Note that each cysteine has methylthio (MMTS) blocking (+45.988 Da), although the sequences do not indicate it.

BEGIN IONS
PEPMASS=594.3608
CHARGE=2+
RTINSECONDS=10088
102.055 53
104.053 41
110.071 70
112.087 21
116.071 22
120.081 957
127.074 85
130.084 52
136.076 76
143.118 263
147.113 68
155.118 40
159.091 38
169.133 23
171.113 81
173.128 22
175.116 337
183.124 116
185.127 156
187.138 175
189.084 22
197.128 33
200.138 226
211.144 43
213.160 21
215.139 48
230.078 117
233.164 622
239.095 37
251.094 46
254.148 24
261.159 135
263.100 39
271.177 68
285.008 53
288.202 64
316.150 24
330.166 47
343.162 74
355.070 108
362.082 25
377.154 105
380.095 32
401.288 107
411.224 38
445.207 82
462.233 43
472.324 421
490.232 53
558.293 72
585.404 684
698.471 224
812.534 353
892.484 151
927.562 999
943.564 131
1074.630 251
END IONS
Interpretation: LFDNLLALIR
Est. probability: 99%
Modified residues: none; Molecular formula: C56H94N14O14; Monoisotopic mass: 1186.7074 Da; Error: -0.3 ppm; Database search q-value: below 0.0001; Organism: Gallus gallus; Precursor neutral mass: 1186.707 Da
Interpreted peaks:
112.087	immonium R-NH3
120.081	immonium F
175.116	y(1)
185.127	LA internal
230.078	DN internal
233.164	a(2)
261.159	b(2)
263.100	FD internal
271.177	y(2)-NH3
288.202	y(2)
343.162	DNL internal
401.288	y(3)
462.233	a(4)
472.324	y(4)
490.232	b(4)
585.404	y(5)
812.534	y(7)
927.562	y(8)
1074.630	y(9)

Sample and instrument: The sample originates from Gallus gallus. The proteins were cleaved with trypsin. Measured on Q Exactive.